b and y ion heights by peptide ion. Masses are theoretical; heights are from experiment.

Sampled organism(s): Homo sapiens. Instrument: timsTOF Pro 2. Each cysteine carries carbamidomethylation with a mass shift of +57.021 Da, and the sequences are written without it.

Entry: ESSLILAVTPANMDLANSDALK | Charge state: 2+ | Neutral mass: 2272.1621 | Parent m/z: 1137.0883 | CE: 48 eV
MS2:
304.114 Th / 20 [b3]
417.198 Th / 14 [b4]
530.282 Th / 68 [b5]
533.293 Th / 34 [y5]
643.366 Th / 28 [b6]
647.336 Th / 12 [y6]
714.403 Th / 39 [b7]
718.373 Th / 6 [y7]
813.472 Th / 13 [b8]
831.457 Th / 6 [y8]
914.519 Th / 100 [b9]
1011.572 Th / 32 [b10]
1077.525 Th / 8 [y10]
1191.567 Th / 6 [y11]
1262.604 Th / 13 [y12]
1359.657 Th / 62 [y13]
1442.720 Th / 23 [b14]
1460.705 Th / 78 [y14]
1559.773 Th / 25 [y15]
1626.841 Th / 14 [b16]
1630.811 Th / 23 [y16]

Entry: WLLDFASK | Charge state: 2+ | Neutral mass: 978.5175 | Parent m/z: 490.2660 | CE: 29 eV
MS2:
305.182 Th / 100 [y3]
452.250 Th / 40 [y4]
567.277 Th / 28 [y5]
680.361 Th / 75 [y6]
793.445 Th / 47 [y7]

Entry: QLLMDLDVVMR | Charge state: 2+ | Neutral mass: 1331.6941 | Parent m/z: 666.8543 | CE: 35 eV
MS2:
242.150 Th / 60 [b2]
306.159 Th / 52 [y2]
355.234 Th / 18 [b3]
405.228 Th / 24 [y3]
486.274 Th / 14 [b4]
504.296 Th / 50 [y4]
619.323 Th / 28 [y5]
714.385 Th / 13 [b6]
732.407 Th / 52 [y6]
847.434 Th / 100 [y7]
978.475 Th / 49 [y8]
1091.559 Th / 26 [y9]

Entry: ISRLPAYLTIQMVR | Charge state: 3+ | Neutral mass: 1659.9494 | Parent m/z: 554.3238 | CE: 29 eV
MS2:
323.689 Th / 29 [y5²⁺]
357.224 Th / 29 [b3]
401.235 Th / 18 [b7²⁺]
405.228 Th / 34 [y3]
470.309 Th / 10 [b4]
508.300 Th / 45 [b9²⁺]
533.286 Th / 83 [y4]
638.398 Th / 30 [b6]
646.370 Th / 85 [y5]
747.418 Th / 100 [y6]
774.440 Th / 69 [y13²⁺]
801.462 Th / 57 [b7]
860.502 Th / 19 [y7]
914.546 Th / 34 [b8]
1015.594 Th / 23 [b9]
1094.603 Th / 24 [y9]

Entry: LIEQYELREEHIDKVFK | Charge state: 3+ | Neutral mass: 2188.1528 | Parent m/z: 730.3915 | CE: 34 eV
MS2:
294.181 Th / 29 [y2]
356.218 Th / 11 [b3]
393.250 Th / 28 [y3]
443.761 Th / 88 [y7²⁺]
484.277 Th / 67 [b4]
508.282 Th / 100 [y8²⁺]
521.345 Th / 51 [y4]
572.803 Th / 11 [y9²⁺]
636.372 Th / 12 [y5]
650.854 Th / 35 [y10²⁺]
707.396 Th / 41 [y11²⁺]
720.859 Th / 28 [b11²⁺]
749.456 Th / 11 [y6]
771.917 Th / 67 [y12²⁺]
777.402 Th / 35 [b12²⁺]
834.915 Th / 71 [b13²⁺]
853.449 Th / 35 [y13²⁺]
886.515 Th / 24 [y7]
917.478 Th / 60 [y14²⁺]
982.000 Th / 58 [y15²⁺]
1022.031 Th / 24 [b16²⁺]
1038.542 Th / 53 [y16²⁺]
1144.600 Th / 11 [y9]
1303.653 Th / 34 [b10]

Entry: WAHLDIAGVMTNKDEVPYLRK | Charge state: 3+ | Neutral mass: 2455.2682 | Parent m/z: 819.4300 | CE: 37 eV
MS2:
388.245 Th / 40 [y6²⁺]
395.183 Th / 27 [b3]
482.256 Th / 32 [b9²⁺]
508.267 Th / 52 [b4]
547.776 Th / 37 [b10²⁺]
574.327 Th / 16 [y9²⁺]
623.294 Th / 62 [b5]
655.322 Th / 29 [b12²⁺]
676.414 Th / 43 [y5]
681.872 Th / 100 [y11²⁺]
736.378 Th / 65 [b6]
775.482 Th / 63 [y6]
776.882 Th / 52 [b14²⁺]
796.927 Th / 15 [y13²⁺]
807.415 Th / 13 [b7]
825.438 Th / 80 [y14²⁺]
841.404 Th / 82 [b15²⁺]
860.956 Th / 55 [y15²⁺]
864.436 Th / 32 [b8]
890.938 Th / 54 [b16²⁺]
904.525 Th / 13 [y7]
917.498 Th / 44 [y16²⁺]
939.464 Th / 12 [b17²⁺]
963.505 Th / 73 [b9]
975.012 Th / 30 [y17²⁺]
1019.552 Th / 15 [y8]
1031.554 Th / 43 [y18²⁺]
1094.545 Th / 13 [b10]
1100.083 Th / 12 [y19²⁺]
1135.602 Th / 29 [y20²⁺]
1147.647 Th / 40 [y9]
1155.589 Th / 34 [b20²⁺]
1261.690 Th / 13 [y10]
1309.636 Th / 57 [b12]
1362.738 Th / 50 [y11]